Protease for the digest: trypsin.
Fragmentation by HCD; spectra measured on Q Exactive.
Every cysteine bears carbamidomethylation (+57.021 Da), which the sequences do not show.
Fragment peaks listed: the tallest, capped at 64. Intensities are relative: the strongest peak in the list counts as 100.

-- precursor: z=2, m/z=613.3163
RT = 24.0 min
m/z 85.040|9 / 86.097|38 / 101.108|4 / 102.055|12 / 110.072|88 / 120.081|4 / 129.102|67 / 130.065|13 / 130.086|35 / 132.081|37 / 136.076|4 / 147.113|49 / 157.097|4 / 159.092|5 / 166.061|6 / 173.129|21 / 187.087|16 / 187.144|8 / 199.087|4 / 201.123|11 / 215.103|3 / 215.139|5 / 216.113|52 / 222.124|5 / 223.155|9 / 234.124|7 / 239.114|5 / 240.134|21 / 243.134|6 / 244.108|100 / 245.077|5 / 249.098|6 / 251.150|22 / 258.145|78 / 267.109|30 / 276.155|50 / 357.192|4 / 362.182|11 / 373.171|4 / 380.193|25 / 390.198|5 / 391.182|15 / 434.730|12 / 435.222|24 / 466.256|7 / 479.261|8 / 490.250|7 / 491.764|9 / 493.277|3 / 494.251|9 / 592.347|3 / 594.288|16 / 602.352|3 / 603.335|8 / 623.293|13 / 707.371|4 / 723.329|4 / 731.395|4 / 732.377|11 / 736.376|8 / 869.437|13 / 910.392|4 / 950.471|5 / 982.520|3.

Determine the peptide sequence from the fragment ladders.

For precursor m/z 613.3163 and charge 2+: neutral mass 1224.618 Da.

From the C-terminus, the y series, with water plus one proton (19.018) as its origin:
y1 147.113: +128.095 = K
y2 276.155: +129.042 = E
y3 391.182: +115.027 = a gap consistent with D
y4 490.250: +99.068 = V
y5 603.335: +113.085 = L/I
y6 732.377: +129.042 = E
y7 869.437: +137.060 = H
y8 982.520: +113.083 = L/I
Delta (MH+ - last y): 243.11 = a gap (could be D + K, or D + Q, or E + N, or G + W, in either order)

b ladder as read from the N-terminus, with a proton (1.007) as the base:
b2 244.108: +243.101 = a gap (could be D + Q, or E + N, or G + W, in either order)
b3 357.192: +113.084 = L/I
b4 494.251: +137.059 = H
b5 623.293: +129.042 = E
b6 736.376: +113.083 = L/I
b8 950.471: +214.095 = a gap (could be D + V, in either order)
Remaining mass between the last b ion and MH+ - H2O: 257.14 = a gap (could be E + K, or R + T, in either order)

Partial sequence: [243.101]LHELV[115.027]EK. L stands for leucine or isoleucine, which have the same mass.

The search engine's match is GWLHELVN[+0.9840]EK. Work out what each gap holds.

The gap of 243.101 is GW, calculated 243.101.
The gap of 115.027 is N[+0.9840], calculated 115.027.
Calculated mass 1224.614 Da; observed 1224.618 Da.

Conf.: secure
Ions assigned: 86.097 (immonium L/I); 101.108 (immonium K); 102.055 (immonium E); 110.072 (immonium H); 129.102 (y(1)-18); 130.086 (y(1)-17); 147.113 (y(1)); 159.092 (immonium W); 215.103 (VN[+0.9840] internal); 215.139 (EL-28 internal); 216.113 (a(2)); 223.155 (LH-28 internal); 239.114 (HE-28 internal); 243.134 (EL internal); 244.108 (b(2)); 245.077 (N[+0.9840]E internal); 249.098 (HE-18 internal); 251.150 (LH internal); 258.145 (y(2)-18); 267.109 (HE internal); 276.155 (y(2)); 357.192 (b(3)); 362.182 (LHE-18 internal); 373.171 (y(3)-18); 380.193 (LHE internal); 391.182 (y(3)); 435.222 (y(7)(2+)); 466.256 (a(4)); 479.261 (HELV internal); 490.250 (y(4)); 491.764 (y(8)(2+)); 493.277 (LHEL internal); 494.251 (b(4)); 603.335 (y(5)); 623.293 (b(5)); 732.377 (y(6)); 736.376 (b(6)); 869.437 (y(7)); 950.471 (b(8)); 982.520 (y(8))